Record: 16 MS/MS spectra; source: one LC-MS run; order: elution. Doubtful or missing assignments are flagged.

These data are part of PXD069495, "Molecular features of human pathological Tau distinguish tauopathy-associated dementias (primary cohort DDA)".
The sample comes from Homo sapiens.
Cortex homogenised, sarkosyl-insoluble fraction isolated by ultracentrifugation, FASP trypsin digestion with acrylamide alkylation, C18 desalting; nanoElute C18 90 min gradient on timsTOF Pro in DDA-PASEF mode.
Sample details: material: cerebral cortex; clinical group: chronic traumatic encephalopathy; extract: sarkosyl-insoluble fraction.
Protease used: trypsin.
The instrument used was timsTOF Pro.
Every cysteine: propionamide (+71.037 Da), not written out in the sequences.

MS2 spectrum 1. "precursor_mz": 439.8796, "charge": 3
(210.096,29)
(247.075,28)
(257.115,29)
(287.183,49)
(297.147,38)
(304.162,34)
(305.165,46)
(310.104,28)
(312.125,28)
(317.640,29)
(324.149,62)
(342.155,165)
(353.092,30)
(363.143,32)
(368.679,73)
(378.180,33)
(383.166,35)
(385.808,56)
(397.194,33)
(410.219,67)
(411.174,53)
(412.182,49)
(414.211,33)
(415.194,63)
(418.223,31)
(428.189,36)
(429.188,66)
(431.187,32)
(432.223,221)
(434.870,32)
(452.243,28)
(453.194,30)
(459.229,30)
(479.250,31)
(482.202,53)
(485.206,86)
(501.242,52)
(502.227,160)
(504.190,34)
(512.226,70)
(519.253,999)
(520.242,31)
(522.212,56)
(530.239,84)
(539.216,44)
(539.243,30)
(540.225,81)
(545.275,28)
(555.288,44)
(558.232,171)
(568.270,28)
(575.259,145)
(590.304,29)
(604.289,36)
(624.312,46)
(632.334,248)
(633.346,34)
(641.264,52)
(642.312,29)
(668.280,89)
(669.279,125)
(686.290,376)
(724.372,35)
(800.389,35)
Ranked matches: {"FGHSEQISQER": "99%"}
Formula: C55H84N18O20; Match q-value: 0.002; Organism: Homo sapiens; Cleavage: one end was not made by the enzyme
Interpreted peaks: 304.16 is y2 | 432.22 is y3 | 519.25 is y4 | 632.33 is y5 | 342.16 is b3 | 429.19 is b4 | 558.23 is b5 | 686.29 is b6 | 414.21 is y3-H2O | 415.19 is y3-NH3 | 501.24 is y4-H2O | 502.23 is y4-NH3 | 324.15 is b3-H2O | 411.17 is b4-H2O | 540.23 is b5-H2O | 668.28 is b6-H2O | 530.24 is a5 | 482.20 is int. HSEQ

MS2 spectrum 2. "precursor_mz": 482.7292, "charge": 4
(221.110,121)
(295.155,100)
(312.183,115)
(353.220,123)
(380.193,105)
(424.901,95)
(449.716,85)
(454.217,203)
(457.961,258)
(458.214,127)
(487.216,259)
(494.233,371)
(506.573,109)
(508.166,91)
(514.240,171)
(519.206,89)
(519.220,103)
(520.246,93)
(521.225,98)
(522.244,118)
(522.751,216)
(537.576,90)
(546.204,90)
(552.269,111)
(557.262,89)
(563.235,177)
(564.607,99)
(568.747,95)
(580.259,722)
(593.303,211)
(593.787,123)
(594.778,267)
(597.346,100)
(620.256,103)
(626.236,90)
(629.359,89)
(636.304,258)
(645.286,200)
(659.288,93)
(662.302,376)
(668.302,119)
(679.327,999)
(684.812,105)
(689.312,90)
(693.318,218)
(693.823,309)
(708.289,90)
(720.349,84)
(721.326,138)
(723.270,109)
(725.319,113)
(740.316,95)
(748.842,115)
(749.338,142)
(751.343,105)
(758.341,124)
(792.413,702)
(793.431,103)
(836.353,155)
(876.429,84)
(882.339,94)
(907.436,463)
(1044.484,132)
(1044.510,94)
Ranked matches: {"VHLENM[Oxidation]GSHDIVD[Dehydrated]GNHR": "85%", "another sequence or form": "15%"}
Formula: C79H122N28O27S; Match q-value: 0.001
Interpreted peaks: 312.18 is y2 | 580.26 is y5 | 679.33 is y6 | 792.41 is y7 | 907.44 is y8 | 454.22 is y8^2 | 1044.48 is y9 | 522.75 is y9^2 | 594.78 is y11^2 | 668.30 is y12^2 | 725.32 is y13^2 | 457.96 is y16^4 | 593.30 is b5 | 568.75 is b10^2 | 295.16 is y2-NH3 | 563.24 is y5-NH3 | 662.30 is y6-NH3 | 514.24 is y9-NH3^2 | 557.26 is y10-H2O^2 | 659.29 is y12-H2O^2 | 693.32 is y13-CH4SO^2 | 380.19 is int. HLE | 494.23 is int. HLEN | 458.21 is y16^4+i | 693.82 is y13-CH4SO^2+i

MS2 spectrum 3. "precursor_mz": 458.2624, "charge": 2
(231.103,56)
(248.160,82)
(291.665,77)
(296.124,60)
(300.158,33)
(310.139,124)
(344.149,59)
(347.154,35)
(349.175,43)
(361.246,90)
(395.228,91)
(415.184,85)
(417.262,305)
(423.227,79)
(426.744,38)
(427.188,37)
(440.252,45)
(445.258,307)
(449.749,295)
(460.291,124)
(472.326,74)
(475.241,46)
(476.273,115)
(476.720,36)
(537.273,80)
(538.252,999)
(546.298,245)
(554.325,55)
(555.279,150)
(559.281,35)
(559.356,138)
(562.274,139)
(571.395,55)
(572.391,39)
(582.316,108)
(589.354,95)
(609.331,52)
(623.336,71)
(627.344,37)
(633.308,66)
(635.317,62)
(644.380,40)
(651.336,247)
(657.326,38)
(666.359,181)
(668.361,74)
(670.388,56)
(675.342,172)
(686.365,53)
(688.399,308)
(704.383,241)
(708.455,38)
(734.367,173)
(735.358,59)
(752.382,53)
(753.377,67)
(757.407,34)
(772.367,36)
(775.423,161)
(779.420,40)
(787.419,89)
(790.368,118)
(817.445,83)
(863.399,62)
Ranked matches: no peptide assigned

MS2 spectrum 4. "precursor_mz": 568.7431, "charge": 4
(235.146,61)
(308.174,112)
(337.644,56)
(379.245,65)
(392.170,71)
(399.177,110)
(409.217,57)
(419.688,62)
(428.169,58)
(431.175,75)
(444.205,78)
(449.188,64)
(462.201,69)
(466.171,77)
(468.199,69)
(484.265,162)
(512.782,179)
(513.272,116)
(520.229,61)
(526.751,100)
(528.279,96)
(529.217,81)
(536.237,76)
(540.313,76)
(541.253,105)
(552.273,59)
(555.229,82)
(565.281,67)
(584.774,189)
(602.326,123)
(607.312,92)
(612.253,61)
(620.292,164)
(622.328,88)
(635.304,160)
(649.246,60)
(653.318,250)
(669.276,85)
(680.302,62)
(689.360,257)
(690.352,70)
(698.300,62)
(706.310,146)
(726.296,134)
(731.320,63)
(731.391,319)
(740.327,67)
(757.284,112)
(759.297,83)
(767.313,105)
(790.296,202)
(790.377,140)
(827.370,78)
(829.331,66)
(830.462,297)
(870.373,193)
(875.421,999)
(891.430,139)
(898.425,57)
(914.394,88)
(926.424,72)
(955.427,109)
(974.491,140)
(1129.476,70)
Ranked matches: {"GM[Oxidation]GGHGYGGAGDASSGFHGGHFVH": "85%", "another sequence or form": "15%"}
Formula: C97H130N32O31S; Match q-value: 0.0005; Organism: Homo sapiens; Cleavage: one end was not made by the enzyme
Interpreted peaks: 653.32 is y6 | 790.38 is y7 | 541.25 is y10^2 | 584.77 is y11^2 | 620.29 is y12^2 | 706.31 is y14^2 | 790.30 is b9 | 431.18 is b10^2 | 392.17 is b5-CH4SO | 449.19 is b6-CH4SO | 612.25 is b7-CH4SO | 669.28 is b8-CH4SO | 726.30 is b9-CH4SO

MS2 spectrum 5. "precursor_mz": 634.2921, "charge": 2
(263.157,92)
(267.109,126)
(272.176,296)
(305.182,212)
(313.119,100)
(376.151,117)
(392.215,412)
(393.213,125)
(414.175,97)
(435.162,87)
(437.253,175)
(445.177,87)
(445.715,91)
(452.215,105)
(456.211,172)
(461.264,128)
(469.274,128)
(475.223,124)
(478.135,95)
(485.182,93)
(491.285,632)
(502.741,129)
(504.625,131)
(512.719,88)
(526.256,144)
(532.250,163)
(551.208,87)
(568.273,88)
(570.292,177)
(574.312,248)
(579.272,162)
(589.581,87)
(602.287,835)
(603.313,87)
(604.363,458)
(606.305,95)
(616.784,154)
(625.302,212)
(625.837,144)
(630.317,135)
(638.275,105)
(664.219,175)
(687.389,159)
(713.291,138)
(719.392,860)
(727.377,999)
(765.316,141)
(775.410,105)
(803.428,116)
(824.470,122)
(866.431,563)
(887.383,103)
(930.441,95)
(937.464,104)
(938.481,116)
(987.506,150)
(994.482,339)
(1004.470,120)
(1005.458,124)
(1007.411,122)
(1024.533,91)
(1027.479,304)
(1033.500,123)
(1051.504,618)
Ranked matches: {"[Formyl]-GMGGAM[Oxidation]DLVSSAK": "80%", "another sequence or form": "20%"}
Interpreted peaks: 305.18 is y3 | 392.22 is y4 | 491.29 is y5 | 604.36 is y6 | 719.39 is y7 | 866.43 is y8 | 937.46 is y9 | 994.48 is y10 | 1051.50 is y11 | 526.26 is y11^2 | 664.22 is b7 | 987.51 is y11-CH4SO | 1033.50 is y11-H2O | 485.18 is b6-CH4SO | 713.29 is b8-CH4SO | 602.29 is precursor-CH4SO^2 | 376.15 is int. M[Oxidation]DL | 475.22 is int. M[Oxidation]DLV

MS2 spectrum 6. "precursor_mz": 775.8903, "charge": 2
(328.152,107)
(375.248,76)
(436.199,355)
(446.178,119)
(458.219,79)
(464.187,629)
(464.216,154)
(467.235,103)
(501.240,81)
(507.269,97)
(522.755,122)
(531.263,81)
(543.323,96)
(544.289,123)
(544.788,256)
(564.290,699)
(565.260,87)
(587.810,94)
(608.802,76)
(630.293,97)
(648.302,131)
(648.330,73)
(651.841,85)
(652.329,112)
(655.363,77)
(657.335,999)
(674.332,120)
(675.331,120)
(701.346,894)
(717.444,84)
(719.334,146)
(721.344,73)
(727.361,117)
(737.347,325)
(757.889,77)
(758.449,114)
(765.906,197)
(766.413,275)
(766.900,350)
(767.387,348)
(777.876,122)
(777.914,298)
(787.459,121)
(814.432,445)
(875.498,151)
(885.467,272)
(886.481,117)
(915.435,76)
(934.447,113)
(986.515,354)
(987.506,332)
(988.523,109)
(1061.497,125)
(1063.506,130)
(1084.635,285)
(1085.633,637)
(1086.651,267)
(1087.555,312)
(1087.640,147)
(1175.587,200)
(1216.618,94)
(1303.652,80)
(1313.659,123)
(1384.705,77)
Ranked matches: none found

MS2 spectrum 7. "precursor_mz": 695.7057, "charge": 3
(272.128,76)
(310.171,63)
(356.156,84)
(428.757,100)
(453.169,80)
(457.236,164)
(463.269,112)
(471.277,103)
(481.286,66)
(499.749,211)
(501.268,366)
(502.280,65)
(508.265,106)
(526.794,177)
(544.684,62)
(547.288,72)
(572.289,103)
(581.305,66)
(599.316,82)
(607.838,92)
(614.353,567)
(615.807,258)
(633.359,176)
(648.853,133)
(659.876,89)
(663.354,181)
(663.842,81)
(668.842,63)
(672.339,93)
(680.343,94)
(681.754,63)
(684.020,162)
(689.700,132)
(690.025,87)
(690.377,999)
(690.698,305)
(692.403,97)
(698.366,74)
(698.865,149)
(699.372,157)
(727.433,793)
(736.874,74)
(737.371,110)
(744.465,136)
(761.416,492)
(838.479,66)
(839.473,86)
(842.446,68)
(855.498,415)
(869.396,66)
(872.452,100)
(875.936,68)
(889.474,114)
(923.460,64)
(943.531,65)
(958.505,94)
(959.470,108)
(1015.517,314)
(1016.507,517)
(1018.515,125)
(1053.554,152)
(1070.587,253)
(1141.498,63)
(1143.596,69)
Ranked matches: {"KTAAELLQSQGS[Dehydrated]QAGGSQTLK": "90%"}
Formula: C87H149N27O32; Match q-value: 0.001; Organism: Homo sapiens
Interpreted peaks: 633.36 is y6 | 690.38 is y7 | 761.42 is y8 | 889.47 is y9 | 958.51 is y10 | 1015.52 is y11 | 508.27 is y11^2 | 572.29 is y12^2 | 615.81 is y13^2 | 501.27 is b5 | 614.35 is b6 | 727.43 is b7 | 855.50 is b8 | 1070.59 is b10 | 698.37 is b14^2 | 872.45 is y9-NH3 | 499.75 is y11-NH3^2 | 1053.55 is b10-NH3 | 526.79 is b10-H2O^2 | 689.70 is precursor-H2O^3 | 690.03 is precursor-NH3^3

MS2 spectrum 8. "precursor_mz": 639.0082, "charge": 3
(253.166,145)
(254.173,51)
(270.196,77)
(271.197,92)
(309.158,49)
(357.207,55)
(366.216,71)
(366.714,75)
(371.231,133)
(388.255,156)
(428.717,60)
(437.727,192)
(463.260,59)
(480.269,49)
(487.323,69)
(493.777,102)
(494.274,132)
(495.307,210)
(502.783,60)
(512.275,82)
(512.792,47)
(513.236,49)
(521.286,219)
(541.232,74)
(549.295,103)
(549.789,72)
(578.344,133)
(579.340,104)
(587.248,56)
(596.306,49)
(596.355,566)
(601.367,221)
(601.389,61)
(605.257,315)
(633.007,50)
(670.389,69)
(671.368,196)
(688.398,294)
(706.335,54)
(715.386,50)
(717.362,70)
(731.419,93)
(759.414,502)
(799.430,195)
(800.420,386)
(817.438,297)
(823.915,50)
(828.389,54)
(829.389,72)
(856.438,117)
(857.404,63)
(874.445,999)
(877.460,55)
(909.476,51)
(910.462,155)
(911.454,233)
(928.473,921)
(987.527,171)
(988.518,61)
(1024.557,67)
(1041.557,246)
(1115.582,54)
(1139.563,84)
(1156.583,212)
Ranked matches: no peptide assigned

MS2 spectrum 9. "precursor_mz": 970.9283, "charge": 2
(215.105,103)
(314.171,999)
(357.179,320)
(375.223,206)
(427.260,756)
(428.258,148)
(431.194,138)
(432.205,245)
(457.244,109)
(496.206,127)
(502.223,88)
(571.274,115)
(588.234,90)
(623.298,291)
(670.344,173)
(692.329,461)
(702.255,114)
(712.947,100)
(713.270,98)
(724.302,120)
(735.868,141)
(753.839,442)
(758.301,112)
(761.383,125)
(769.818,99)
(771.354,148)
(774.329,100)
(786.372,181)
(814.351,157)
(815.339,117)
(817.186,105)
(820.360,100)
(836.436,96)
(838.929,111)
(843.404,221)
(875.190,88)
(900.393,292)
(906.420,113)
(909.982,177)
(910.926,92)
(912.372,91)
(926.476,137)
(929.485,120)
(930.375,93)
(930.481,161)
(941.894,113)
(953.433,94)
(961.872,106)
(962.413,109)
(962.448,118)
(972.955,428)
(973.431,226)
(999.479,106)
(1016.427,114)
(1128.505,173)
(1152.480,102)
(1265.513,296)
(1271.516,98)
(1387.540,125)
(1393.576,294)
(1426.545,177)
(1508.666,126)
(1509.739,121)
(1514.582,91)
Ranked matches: {"DVVIQDDDVECTM[Dioxidation]VEK": "50%", "another sequence or form": "50%"}
Interpreted peaks: 375.22 is y3 | 1271.52 is y10 | 1514.58 is y12 | 814.35 is y13^2 | 215.11 is b2 | 314.17 is b3 | 427.26 is b4 | 670.34 is b6 | 900.39 is b8 | 999.48 is b9 | 1128.51 is b10 | 962.41 is precursor-NH3^2 | 357.18 is int. IQD

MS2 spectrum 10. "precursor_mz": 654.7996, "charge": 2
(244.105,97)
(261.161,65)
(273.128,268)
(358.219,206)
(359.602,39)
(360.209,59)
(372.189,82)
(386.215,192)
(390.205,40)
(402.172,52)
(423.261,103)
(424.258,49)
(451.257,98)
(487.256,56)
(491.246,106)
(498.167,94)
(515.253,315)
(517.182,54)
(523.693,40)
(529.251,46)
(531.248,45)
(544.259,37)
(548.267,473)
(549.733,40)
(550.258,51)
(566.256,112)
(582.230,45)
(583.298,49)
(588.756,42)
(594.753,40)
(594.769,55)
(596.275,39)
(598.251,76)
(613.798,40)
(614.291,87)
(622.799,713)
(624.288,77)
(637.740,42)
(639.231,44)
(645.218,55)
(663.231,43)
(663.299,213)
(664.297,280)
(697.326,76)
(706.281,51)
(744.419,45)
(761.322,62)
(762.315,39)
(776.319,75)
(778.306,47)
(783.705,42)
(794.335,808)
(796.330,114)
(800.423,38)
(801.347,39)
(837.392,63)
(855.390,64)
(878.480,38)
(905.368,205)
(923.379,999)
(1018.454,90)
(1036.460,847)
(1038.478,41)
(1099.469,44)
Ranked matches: {"[Formyl]-LMIEMDGTENK": "80%", "another sequence or form": "20%"}
Interpreted peaks: 390.21 is y3 | 491.25 is y4 | 548.27 is y5 | 663.30 is y6 | 794.34 is y7 | 923.38 is y8 | 1036.46 is y9 | 273.13 is b2 | 386.22 is b3 | 515.25 is b4 | 761.32 is b6 | 372.19 is y3-H2O | 531.25 is y5-NH3 | 776.32 is y7-H2O | 905.37 is y8-H2O | 1018.45 is y9-H2O | 358.22 is a3 | 487.26 is a4

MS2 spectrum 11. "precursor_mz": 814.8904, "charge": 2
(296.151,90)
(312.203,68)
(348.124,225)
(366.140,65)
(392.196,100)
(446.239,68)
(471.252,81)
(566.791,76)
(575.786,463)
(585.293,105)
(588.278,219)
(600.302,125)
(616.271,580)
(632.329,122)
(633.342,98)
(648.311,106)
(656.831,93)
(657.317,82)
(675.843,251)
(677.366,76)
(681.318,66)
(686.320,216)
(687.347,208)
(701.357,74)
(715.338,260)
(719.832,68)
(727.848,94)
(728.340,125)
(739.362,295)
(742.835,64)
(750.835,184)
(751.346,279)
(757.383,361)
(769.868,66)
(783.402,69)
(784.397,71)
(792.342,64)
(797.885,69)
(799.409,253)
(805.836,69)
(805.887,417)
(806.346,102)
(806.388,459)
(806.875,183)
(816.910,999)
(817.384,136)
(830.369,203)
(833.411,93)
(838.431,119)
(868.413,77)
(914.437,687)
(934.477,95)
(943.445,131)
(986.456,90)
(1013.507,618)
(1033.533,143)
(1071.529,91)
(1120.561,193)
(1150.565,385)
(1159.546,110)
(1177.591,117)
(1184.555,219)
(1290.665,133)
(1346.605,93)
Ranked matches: {"DYSLHVDISEWHK": "99%"}
Formula: C74H105N19O23; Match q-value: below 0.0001; Organism: Homo sapiens; Cleavage: one end was not made by the enzyme
Interpreted peaks: 686.32 is y5 | 799.41 is y6 | 914.44 is y7 | 1013.51 is y8 | 1150.57 is y9 | 575.79 is y9^2 | 632.33 is y10^2 | 675.84 is y11^2 | 757.38 is y12^2 | 616.27 is b5 | 715.34 is b6 | 830.37 is b7 | 943.45 is b8 | 588.28 is a5 | 687.35 is a6 | 805.89 is precursor-H2O^2 | 806.39 is precursor-H2O^2+i

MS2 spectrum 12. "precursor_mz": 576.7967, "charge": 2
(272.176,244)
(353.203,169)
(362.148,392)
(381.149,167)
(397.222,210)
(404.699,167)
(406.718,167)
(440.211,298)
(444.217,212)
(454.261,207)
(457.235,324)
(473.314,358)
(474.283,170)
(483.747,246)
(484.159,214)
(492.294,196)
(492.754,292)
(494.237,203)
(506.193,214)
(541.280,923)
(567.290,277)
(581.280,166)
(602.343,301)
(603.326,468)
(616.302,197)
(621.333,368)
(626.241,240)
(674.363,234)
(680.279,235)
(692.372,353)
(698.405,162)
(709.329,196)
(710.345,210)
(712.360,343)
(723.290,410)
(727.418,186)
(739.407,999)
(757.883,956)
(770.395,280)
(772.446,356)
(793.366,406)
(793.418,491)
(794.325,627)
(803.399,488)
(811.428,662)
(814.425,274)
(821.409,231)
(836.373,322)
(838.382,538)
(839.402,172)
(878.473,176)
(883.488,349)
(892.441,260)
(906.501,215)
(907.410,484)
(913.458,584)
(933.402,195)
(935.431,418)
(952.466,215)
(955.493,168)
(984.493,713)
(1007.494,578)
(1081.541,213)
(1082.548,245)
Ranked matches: {"APACHENLVK": "99%"}
Formula: C49H81N15O15S; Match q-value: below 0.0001; Organism: Homo sapiens; Cleavage: one end was not made by the enzyme
Interpreted peaks: 473.31 is y4 | 602.34 is y5 | 739.41 is y6 | 913.46 is y7 | 457.24 is y7^2 | 984.49 is y8 | 492.75 is y8^2 | 1081.54 is y9 | 541.28 is y9^2 | 680.28 is b6 | 794.33 is b7 | 907.41 is b8 | 483.75 is y8-H2O^2 | 381.15 is int. HEN | 494.24 is int. HENL | 723.29 is int. PACHEN | 1082.55 is y9+i

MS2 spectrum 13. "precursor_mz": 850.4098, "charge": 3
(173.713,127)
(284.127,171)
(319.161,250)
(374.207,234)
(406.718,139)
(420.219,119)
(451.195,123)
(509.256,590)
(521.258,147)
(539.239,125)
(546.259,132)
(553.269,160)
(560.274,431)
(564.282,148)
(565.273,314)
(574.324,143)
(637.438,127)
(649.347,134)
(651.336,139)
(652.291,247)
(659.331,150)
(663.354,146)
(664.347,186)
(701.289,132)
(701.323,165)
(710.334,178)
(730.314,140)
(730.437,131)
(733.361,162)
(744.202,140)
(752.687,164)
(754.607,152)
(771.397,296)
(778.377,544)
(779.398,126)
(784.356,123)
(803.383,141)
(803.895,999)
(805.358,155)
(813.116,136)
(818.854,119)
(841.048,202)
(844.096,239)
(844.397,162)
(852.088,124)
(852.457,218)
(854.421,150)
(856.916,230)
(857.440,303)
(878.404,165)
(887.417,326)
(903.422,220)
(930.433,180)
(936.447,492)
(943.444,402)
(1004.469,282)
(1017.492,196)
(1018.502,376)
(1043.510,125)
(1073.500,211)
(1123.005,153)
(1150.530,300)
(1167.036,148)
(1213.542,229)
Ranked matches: {"IENPN[Deamidated]QFVPLYTDPQEVLEM[Oxidation]R": "30%", "IEN[Deamidated]PNQFVPLYTDPQEVLEM[Oxidation]R": "20%", "IENPNQ[Deamidated]FVPLYTDPQEVLEM[Oxidation]R": "5%", "another sequence or form": "45%"}
Interpreted peaks (best match): 451.20 is y3 | 564.28 is y4 | 663.35 is y5 | 1017.49 is y8 | 509.26 is y8^2 | 803.90 is y13^2 | 844.40 is b7 | 943.44 is b8 | 903.42 is y7-NH3 | 374.21 is int. PLY

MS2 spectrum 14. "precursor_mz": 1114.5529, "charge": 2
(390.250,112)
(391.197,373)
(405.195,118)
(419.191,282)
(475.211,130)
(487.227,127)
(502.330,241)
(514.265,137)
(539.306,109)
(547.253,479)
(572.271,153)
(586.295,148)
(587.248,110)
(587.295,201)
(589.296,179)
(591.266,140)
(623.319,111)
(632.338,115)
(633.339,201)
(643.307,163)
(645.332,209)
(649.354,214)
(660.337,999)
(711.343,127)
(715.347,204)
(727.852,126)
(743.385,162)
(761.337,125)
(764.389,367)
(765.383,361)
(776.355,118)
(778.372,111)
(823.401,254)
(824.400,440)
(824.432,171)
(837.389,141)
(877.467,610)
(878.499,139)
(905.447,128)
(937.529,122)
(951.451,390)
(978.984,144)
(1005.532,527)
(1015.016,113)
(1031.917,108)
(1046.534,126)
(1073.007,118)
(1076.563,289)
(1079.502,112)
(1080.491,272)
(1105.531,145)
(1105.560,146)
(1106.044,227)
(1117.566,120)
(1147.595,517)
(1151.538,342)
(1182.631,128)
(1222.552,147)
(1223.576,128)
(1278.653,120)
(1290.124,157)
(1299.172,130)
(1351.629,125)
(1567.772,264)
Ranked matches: {"AEAFQLYQEAAQLDM[Oxidation]LLEK via the M+1 peak": "90%"}
Formula: C99H155N23O33S; Organism: Homo sapiens
Interpreted peaks: 502.33 is y4 | 649.35 is y5 | 764.39 is y6 | 877.47 is y7 | 1005.53 is y8 | 1076.56 is y9 | 1147.60 is y10 | 1567.77 is y13 | 419.19 is b4 | 547.25 is b5 | 660.34 is b6 | 823.40 is b7 | 951.45 is b8 | 1080.49 is b9 | 1151.54 is b10 | 1222.55 is b11 | 632.34 is y5-NH3 | 643.31 is b6-NH3 | 391.20 is a4 | 1105.53 is precursor-NH3^2 | 633.34 is y5-NH3+i | 824.40 is b7+i

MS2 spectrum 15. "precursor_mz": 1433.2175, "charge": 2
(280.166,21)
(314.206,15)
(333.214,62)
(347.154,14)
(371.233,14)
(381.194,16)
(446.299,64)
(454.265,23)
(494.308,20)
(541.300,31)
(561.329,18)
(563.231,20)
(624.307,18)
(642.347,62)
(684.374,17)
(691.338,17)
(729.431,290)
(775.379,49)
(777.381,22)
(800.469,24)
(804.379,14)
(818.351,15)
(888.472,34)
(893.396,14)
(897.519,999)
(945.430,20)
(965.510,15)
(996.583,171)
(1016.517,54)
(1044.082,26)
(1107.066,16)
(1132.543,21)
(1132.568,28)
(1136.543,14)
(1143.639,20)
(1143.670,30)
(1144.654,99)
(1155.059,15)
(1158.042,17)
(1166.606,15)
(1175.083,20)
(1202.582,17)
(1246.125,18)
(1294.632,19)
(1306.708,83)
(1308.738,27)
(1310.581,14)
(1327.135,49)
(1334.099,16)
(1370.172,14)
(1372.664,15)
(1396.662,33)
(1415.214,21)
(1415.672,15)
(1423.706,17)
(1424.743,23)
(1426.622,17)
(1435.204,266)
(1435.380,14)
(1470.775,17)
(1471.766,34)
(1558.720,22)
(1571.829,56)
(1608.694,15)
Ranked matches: {"IVTSASTDLQ[Deamidated]DYTYYFVPAPWLSVK": "35%", "IVTSASTDLQDYTYYFVPAPWLSVK via the M+1 peak": "10%", "another sequence or form": "55%"}
Interpreted peaks (best match): 333.21 is y3 | 446.30 is y4 | 729.43 is y6 | 800.47 is y7 | 897.52 is y8 | 996.58 is y9 | 1143.67 is y10 | 1306.71 is y11 | 1327.14 is y23^2 | 314.21 is b3 | 775.38 is b8 | 888.47 is b9 | 1132.54 is b11 | 1396.66 is b13 | 454.27 is b5-H2O | 541.30 is b6-H2O | 642.35 is b7-H2O

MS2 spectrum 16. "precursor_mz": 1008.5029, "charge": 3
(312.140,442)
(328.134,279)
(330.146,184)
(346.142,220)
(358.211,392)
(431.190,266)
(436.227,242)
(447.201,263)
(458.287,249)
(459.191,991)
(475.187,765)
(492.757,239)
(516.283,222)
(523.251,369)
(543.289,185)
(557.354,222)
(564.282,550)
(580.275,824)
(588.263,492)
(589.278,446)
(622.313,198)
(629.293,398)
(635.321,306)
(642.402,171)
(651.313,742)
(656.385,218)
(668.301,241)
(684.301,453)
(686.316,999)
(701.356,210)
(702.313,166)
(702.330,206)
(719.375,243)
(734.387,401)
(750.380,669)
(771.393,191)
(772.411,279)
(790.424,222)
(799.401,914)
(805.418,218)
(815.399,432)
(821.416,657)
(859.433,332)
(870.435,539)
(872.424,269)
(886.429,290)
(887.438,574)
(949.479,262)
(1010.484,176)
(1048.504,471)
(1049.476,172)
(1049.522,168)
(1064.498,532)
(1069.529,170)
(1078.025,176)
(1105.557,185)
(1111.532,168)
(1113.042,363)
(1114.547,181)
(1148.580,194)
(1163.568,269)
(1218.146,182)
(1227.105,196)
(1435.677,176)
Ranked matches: {"[Formyl]-VSMELGGLAPFIVFDSANVDQAVAGAMASK": "40%", "another sequence or form": "60%"}
Interpreted peaks: 436.23 is y4 | 564.28 is y6 | 635.32 is y7 | 734.39 is y8 | 805.42 is y9 | 1048.50 is y11 | 1069.53 is y21^2 | 346.14 is b3 | 475.19 is b4 | 588.26 is b5 | 702.31 is b7 | 815.40 is b8 | 886.43 is b9 | 622.31 is y13-H2O^2 | 701.36 is y15-H2O^2 | 328.13 is b3-H2O | 684.30 is b7-H2O | 358.21 is int. PFI | 719.38 is int. PFIVFD